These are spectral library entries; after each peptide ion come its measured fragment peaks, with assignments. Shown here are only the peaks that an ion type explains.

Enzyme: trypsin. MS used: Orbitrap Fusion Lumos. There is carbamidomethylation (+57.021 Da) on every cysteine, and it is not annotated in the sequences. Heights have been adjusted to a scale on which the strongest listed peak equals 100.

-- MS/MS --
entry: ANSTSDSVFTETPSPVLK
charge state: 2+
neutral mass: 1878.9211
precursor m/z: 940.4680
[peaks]
640.402 <100> [y6]
1118.607 <97> [y10]
456.317 <73> [y4]
971.537 <55> [y9]
741.448 <41> [y7]
186.087 <27> [b2]
1217.676 <23> [y11]
381.212 <21> [internal-PSPV]
870.490 <20> [y8]
260.196 <20> [y2]
494.296 <15> [internal-PSPVL]
1304.715 <15> [y12]
1506.755 <14> [y14]
255.108 <14> [b3-H2O]
273.118 <12> [b3]
197.128 <11> [internal-PV]
310.211 <10> [internal-PVL]
1419.720 <10> [y13]
169.060 <9> [b2-NH3]
543.344 <9> [y5]
391.145 <9> [internal-STSD]
147.112 <9> [y1]
1100.595 <9> [y10-H2O]
356.157 <8> [b4-H2O]
189.086 <7> [internal-ST]
171.075 <7> [internal-ST-H2O]
622.394 <6> [y6-H2O]
169.133 <6> [internal-PV-CO]
461.200 <6> [b5]
852.484 <6> [y8-H2O]
202.081 <5> [internal-NS]
256.092 <5> [b3-NH3]
443.190 <5> [b5-H2O]
185.092 <5> [internal-PS]
479.211 <4> [internal-FTET]
953.533 <4> [y9-H2O]
Estimated probability: 99%

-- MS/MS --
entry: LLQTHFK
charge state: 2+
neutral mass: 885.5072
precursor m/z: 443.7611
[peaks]
199.180 <100> [a2]
773.430 <74> [y6]
643.320 <70> [y5-NH3]
660.345 <69> [y5]
532.288 <42> [y4]
431.239 <37> [y3]
642.335 <30> [y5-H2O]
294.181 <29> [y2]
367.171 <19> [internal-QTH]
285.134 <17> [internal-HF]
227.175 <17> [b2]
239.113 <13> [internal-TH]
349.161 <13> [internal-QTH-H2O]
129.102 <13> [y1-H2O]
110.071 <13> [imm. H]
147.113 <12> [y1]
101.071 <10> [imm. Q]
386.180 <9> [internal-THF]
480.255 <8> [internal-LQTH]
755.417 <7> [y6-H2O]
130.086 <6> [y1-NH3]
257.139 <6> [internal-HF-CO]
321.671 <5> [y5-H2O 2+]
242.149 <5> [internal-LQ]
413.230 <4> [y3-H2O]
276.171 <3> [y2-H2O]
211.118 <3> [internal-TH-CO]
120.080 <3> [imm. F]
212.103 <2> [internal-QT-H2O]
435.245 <2> [prec-NH3 2+]
378.214 <2> [y6-H2O 2+]
355.233 <2> [b3]
230.112 <1> [internal-QT]
Estimated probability: 99%

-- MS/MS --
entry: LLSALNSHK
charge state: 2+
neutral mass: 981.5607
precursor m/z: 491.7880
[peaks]
756.399 <100> [y7]
199.180 <61> [a2]
227.175 <17> [b2]
669.360 <12> [y6]
147.112 <11> [y1]
485.249 <10> [y4]
869.489 <10> [y8]
598.332 <9> [y5]
284.172 <8> [y2]
129.102 <8> [y1-H2O]
371.204 <7> [y3]
159.076 <7> [internal-SA]
378.705 <6> [y7 2+]
738.388 <6> [y7-H2O]
201.124 <6> [internal-LS]
131.081 <6> [internal-SA-CO]
110.071 <5> [imm. H]
739.372 <4> [y7-NH3]
130.086 <3> [y1-NH3]
369.691 <3> [y7-H2O 2+]
Estimated probability: 99%

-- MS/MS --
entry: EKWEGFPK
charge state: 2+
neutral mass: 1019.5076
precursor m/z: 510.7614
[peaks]
129.102 <100> [y1-H2O]
763.375 <92> [y6]
244.165 <76> [y2]
240.134 <50> [b2-H2O]
577.297 <31> [y5]
448.254 <25> [y4]
891.468 <17> [y7]
226.154 <15> [y2-H2O]
555.256 <11> [b4-H2O]
147.112 <11> [y1]
373.152 <10> [internal-WEG]
426.213 <9> [b3-H2O]
444.223 <9> [b3]
759.339 <8> [b6-H2O]
159.091 <8> [imm. W]
316.127 <7> [internal-WE]
559.283 <5> [y5-H2O]
130.086 <5> [y1-NH3]
391.231 <5> [y3]
120.080 <4> [imm. F]
258.144 <4> [b2]
520.220 <4> [internal-WEGF]
101.107 <1> [imm. K]
Estimated probability: 99%